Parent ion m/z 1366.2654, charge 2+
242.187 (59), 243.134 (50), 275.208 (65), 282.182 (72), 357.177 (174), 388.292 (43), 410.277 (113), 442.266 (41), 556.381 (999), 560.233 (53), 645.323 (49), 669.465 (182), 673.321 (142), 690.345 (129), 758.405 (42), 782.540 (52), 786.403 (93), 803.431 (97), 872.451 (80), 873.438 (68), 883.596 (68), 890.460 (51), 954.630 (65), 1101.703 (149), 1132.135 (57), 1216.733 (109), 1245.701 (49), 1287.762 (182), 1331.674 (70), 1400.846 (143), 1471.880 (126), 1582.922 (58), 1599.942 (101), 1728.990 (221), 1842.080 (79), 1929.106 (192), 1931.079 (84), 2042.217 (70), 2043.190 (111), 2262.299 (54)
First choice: IENIGYLSIEQALADFATLIPALKK
How sure: 99%
Mods: none | Chemical formula: C127H207N29O37 | Intensity explained: 86% | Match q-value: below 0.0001 | Observed mass: 2730.516 Da | Residues whose order the peaks leave open: I1-E2, I4-Y6, T18-L19, P21-A22
Peak identities: 275.208 [y2], 388.292 [y3], 556.381 [y5], 669.465 [y6], 883.596 [y8], 954.630 [y9], 1101.703 [y10], 1216.733 [y11], 1287.762 [y12], 1400.846 [y13], 1471.880 [y14], 1599.942 [y15], 1728.990 [y16], 1842.080 [y17], 1929.106 [y18], 243.134 [b2], 357.177 [b3], 690.345 [b6], 803.431 [b7], 890.460 [b8], 1331.674 [b12], 1582.922 [y15-NH3], 673.321 [b6-NH3], 786.403 [b7-NH3], 872.451 [b8-H2O], 873.438 [b8-NH3], 242.187 [LK internal], 282.182 [IPA internal], 410.277 [PALK internal]

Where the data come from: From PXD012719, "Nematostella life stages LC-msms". Sample species: Nematostella vectensis. Proteolysis was carried out with trypsin. Mass spectrometer Q Exactive, fragmentation HCD.